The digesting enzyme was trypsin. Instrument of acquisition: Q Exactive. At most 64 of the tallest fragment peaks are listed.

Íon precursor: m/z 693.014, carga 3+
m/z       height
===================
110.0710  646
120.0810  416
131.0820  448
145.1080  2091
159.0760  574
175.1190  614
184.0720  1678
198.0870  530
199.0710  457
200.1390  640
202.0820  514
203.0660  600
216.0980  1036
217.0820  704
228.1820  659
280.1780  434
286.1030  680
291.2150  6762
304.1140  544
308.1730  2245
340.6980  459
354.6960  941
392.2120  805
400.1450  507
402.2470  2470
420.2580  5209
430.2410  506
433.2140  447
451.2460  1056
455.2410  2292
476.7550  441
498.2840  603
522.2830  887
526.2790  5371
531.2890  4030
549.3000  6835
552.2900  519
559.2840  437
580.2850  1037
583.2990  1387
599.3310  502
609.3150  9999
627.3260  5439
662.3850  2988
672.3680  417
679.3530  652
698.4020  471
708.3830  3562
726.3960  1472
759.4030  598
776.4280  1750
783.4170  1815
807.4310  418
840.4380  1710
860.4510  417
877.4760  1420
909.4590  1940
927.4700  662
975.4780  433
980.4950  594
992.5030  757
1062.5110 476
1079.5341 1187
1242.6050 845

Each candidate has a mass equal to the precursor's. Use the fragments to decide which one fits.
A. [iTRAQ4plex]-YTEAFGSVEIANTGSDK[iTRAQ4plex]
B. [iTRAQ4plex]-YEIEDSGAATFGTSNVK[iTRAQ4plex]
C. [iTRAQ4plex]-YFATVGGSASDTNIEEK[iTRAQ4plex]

Select C ([iTRAQ4plex]-YFATVGGSASDTNIEEK[iTRAQ4plex]). The b and y ions that match come to 2 for A, 3 for B and 16 for C.

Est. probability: 99%
Matched peaks:
  609.3150 b4-H2O
  549.3000 y3
  291.2150 y1
  627.3260 b4
  526.2790 b3
  420.2580 y2
  531.2890 y3-H2O
  708.3830 b5-H2O
  662.3850 y4
  402.2470 y2-H2O
  455.2410 b2
  308.1730 b1
  145.1080 whole tag
  909.4590 b8-H2O
  783.4170 b6
  776.4280 y5
  840.4380 b7
  184.0720 int. GGS-H2O
  726.3960 b5
  877.4760 y6
  1079.5341 y8
  216.0980 int. TN
  992.5030 y7
  217.0820 int. DT
  286.1030 int. SDT-H2O
  927.4700 b8
  498.2840 a3
  203.0660 int. SD
  759.4030 y5-NH3
  980.4950 b9-H2O
  159.0760 int. SA
  304.1140 int. SDT
  198.0870 int. TN-H2O
  202.0820 int. GGS
  430.2410 y6-H2O 2+
  599.3310 a4
  1062.5110 y8-NH3
  698.4020 a5
  199.0710 int. DT-H2O
  131.0820 int. SA-CO
  280.1780 a1
  975.4780 y7-NH3
  860.4510 y6-NH3
  120.0810 F immonium